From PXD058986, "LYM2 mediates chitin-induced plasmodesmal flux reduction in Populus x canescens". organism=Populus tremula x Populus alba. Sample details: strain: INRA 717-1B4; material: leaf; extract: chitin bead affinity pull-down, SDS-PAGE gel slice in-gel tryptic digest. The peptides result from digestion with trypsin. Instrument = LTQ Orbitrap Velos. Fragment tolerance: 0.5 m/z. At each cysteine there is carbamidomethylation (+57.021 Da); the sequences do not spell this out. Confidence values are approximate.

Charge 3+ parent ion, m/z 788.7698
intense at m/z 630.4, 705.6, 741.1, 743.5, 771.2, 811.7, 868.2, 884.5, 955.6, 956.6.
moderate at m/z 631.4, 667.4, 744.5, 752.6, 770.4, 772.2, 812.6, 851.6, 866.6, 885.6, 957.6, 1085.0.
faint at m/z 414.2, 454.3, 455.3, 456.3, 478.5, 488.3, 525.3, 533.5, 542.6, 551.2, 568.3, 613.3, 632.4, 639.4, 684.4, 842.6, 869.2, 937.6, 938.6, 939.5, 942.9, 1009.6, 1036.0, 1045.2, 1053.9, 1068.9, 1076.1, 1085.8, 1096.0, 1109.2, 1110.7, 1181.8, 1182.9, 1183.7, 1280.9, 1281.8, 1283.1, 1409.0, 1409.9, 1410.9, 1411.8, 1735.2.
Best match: PVPFTAASLAPEVQNVIPSGLTR - secure
Mods: none
Molecular formula: C107H174N28O32
Theoretical neutral mass: 2363.2849 Da
Precursor mass error: +1.1 ppm
Explained intensity: 71%
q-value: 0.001
Order not fixed by the main ion series: P1-V2, P3-A7, S8-L9, P11-E12, P18-L21, T22-R23
Ions assigned: {"y(6)": 630.4, "b(16)^2+": 811.7, "y(7)": 743.5, "b(17)^2+": 868.2, "b(10)": 955.6, "y(13)^2+": 705.6, "y(9)": 956.6, "b(9)": 884.5, "y(14)^2+": 741.1, "y(6) M+1": 631.4, "y(7) M+1": 744.5, "b(9) M+1": 885.6, "y(21)^2+": 1085.0, "b(9)-H2O": 866.6, "y(9) M+1": 957.6, "b(7)": 684.4, "y(8)": 842.6, "b(10)-H2O": 937.6, "b(13)": 1280.9, "y(13)": 1409.9, "b(21)^2+": 1045.2, "b(13) M+1": 1281.8, "y(13) M+1": 1410.9, "b(14)": 1409.0, "b(12)": 1181.8, "y(11)": 1183.7}